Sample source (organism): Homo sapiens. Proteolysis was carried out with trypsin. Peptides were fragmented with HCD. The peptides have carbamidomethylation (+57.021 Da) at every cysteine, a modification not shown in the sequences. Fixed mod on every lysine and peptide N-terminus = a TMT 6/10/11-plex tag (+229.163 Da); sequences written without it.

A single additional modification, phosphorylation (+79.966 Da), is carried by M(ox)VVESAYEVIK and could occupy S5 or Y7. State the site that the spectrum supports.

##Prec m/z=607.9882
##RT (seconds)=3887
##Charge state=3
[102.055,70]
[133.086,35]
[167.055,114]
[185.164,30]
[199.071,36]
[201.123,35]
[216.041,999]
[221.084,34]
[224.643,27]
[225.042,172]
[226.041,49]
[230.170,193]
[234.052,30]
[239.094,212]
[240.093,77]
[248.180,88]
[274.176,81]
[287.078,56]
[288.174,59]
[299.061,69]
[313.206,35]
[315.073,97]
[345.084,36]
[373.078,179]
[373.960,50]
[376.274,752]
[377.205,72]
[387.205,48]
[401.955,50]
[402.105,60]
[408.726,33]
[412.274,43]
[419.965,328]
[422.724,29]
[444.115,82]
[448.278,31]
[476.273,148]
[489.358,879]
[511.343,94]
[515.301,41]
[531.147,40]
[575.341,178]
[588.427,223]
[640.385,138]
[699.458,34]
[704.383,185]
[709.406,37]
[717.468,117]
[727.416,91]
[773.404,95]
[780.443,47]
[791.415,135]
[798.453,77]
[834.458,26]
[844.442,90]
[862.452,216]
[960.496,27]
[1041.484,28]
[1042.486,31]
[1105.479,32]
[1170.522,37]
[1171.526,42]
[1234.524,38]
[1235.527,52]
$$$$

Take b5 at 791.415, b6 at 862.452 and y5 at 960.496: this evidence fits Y7 and not S5. Site assignment: Y7 (M(ox)VVESAY(ph)EVIK).

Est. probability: 99%
Marked peaks: 376.274 y1 +K, 489.358 y2 +I, 588.427 y3 +V, 717.468 y4 +E, 960.496 y5 +Y(ph), 377.205 b1 +M(ox), 476.273 b2 +V, 575.341 b3 +V, 704.383 b4 +E, 791.415 b5 +S, 862.452 b6 +A, 1105.479 b7 +Y(ph), 1234.524 b8 +E, 699.458 y4-18, 412.274 b2-64, 511.343 b3-64, 640.385 b4-64, 727.416 b5-64, 773.404 b5-18, 798.453 b6-64, 844.442 b6-18, 1041.484 b7-64, 1170.522 b8-64, 448.278 a2, 834.458 a6, 287.078 int AY(ph)-28, 315.073 int AY(ph), 345.084 int Y(ph)E-28, 373.078 int Y(ph)E, 402.105 int SAY(ph), 444.115 int AY(ph)E, 531.147 int ESAY(ph), 102.055 imm(E), 216.041 imm(Y(ph)), 230.170 whole tag, 1042.486 b7-64 13C, 1171.526 b8-64 13C, 1235.527 b8 13C